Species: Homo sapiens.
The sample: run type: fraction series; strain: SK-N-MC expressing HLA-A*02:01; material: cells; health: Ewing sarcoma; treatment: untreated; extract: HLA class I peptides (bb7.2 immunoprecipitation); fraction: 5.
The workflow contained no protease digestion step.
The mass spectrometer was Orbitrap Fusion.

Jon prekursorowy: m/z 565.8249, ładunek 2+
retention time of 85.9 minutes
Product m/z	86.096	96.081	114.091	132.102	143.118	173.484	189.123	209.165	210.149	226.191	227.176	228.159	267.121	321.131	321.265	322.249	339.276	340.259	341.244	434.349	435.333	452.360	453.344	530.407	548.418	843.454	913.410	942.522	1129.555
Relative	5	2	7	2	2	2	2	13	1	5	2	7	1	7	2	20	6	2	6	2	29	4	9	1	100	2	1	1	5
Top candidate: SLISTQNVVGL
Confidence: fairly high
Mods: none; Calculated monoisotopic mass: 1129.6343 Da; Error: +0.8 ppm; Explained intensity: 8%; Backbone bonds with an ion: 3 of 10; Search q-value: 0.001; Protein: Forkhead box protein O3 (FOXO3, O43524); Residues: 644-654
Fragment assignments:
114.091  y1-H2O+
86.096  imm(L/I)
189.123  y2+
132.102  y1+
843.454  b8+
942.522  b9+